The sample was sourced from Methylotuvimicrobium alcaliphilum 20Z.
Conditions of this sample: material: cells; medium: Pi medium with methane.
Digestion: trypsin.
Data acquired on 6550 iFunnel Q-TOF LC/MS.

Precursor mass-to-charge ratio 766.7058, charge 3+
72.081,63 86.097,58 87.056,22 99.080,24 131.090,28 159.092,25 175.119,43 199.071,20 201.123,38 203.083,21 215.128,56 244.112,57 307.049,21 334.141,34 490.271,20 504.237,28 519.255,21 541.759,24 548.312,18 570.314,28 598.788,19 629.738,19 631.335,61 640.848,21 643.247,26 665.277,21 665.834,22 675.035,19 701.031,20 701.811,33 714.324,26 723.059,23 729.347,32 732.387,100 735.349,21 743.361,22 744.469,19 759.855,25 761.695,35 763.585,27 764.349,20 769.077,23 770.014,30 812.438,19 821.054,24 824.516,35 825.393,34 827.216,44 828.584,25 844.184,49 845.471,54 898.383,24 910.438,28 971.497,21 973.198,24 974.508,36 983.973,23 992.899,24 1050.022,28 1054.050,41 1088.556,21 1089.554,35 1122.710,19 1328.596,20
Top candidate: EGFFETLSEGINELTDVIER
Conf.: 90%
Mods: none
Molecular formula: C101H156N24O37
Calculated mass: 2297.1063 Da
Mass error: -4.7 ppm
Backbone bonds with an ion: 7 of 19
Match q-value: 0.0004
Protein: Methyl-accepting chemotaxis sensory transducer with Pas/Pac sensor (MEALZ_2872, G4T0E6)
Fragment assignments:
72.081: imm(V)
86.097: imm(L/I)
87.056: imm(N)
175.119: y1
334.141: b3
631.335: y5
729.347: y13-NH3^2
732.387: y6
845.471: y7
974.508: y8
1088.556: y9